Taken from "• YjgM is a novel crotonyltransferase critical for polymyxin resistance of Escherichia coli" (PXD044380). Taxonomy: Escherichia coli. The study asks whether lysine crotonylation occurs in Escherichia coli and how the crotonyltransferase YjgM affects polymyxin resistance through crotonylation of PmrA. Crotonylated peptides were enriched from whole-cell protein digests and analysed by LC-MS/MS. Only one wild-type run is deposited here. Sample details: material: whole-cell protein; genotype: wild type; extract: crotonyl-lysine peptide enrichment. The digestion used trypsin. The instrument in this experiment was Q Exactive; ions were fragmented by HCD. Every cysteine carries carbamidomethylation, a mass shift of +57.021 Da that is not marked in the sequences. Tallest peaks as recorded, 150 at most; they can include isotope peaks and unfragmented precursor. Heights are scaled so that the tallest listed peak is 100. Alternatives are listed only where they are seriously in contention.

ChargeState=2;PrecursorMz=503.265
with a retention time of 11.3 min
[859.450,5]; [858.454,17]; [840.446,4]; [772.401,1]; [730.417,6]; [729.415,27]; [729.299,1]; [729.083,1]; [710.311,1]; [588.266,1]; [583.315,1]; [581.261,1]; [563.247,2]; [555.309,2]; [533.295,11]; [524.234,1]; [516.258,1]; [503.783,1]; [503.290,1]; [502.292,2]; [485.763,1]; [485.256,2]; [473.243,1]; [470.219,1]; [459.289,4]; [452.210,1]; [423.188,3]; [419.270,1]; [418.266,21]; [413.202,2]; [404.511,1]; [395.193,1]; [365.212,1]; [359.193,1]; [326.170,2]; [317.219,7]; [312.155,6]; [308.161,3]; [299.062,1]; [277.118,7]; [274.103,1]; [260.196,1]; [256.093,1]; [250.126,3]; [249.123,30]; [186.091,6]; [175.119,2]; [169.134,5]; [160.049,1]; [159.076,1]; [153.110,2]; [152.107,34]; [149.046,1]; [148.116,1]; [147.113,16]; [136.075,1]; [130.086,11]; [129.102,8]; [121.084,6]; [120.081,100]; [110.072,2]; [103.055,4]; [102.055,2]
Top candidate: FEK[+68.0262]DTGIK 99%
Chemical formula: C46H72N10O15 | Monoisotopic mass: 1004.5179 Da | Bond coverage: 7 of 7 | From protein: Maltose/maltodextrin-binding periplasmic protein (malE, P0AEY0) | Measured neutral mass: 1004.515 Da
Matched peaks:
imm. E 102.055
imm. F 120.081
imm. F M+1 121.084
y1-H2O 129.102
y1-NH3 130.086
y1 147.113
y1 M+1 148.116
int TG 159.076
a2 249.123
a2 M+1 250.126
int DTG-H2O 256.093
y2 260.196
int DTG 274.103
b2 277.118
int EK[+68.0262]-H2O 308.161
int K[+68.0262]D 312.155
y3 317.219
int EK[+68.0262] 326.170
y6++ 365.212
int K[+68.0262]DT-H2O 395.193
int K[+68.0262]DT 413.202
y4 418.266
y4 M+1 419.270
b3 473.243
y5 533.295
b4 588.266
y6 729.415
y6 M+1 730.417
y7-H2O 840.446
y7 858.454
y7 M+1 859.450